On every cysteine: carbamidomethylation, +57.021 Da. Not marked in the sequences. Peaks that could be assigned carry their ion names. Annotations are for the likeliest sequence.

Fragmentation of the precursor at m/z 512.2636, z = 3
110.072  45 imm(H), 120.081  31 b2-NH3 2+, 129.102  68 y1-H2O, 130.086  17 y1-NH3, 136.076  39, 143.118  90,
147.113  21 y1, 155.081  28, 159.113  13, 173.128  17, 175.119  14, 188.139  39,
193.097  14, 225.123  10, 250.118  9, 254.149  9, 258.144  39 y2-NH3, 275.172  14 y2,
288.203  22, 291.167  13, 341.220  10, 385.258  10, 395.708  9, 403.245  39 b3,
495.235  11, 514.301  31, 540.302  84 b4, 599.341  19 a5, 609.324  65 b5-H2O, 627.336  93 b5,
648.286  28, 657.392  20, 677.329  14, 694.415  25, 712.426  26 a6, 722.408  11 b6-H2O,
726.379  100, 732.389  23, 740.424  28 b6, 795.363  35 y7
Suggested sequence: RVFHSLFGSNDQK [99%]
Modifications: none | Formula: C68H103N21O20 | Monoisotopic mass: 1533.7688 Da | Error: +0.1 ppm | Explained intensity: 52% | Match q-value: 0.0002 | Observed mass: 1533.769 Da | Stretches of unproven order: R1-F3, F7-D11

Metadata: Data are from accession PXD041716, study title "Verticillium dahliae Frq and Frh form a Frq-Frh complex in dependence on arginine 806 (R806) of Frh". Origin (species): Verticillium dahliae JR2. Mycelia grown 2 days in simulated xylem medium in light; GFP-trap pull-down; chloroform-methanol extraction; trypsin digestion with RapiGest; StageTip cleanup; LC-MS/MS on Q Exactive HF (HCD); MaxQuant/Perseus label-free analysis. Conditions of this sample: strain: JR2; material: mycelium; medium: simulated xylem medium; time: 2 days; extract: GFP pull-down eluate. Digestion: trypsin. Tandem mass spectra were obtained on Q Exactive HF. The software merged each recognised isotope cluster into one peak at charge 1.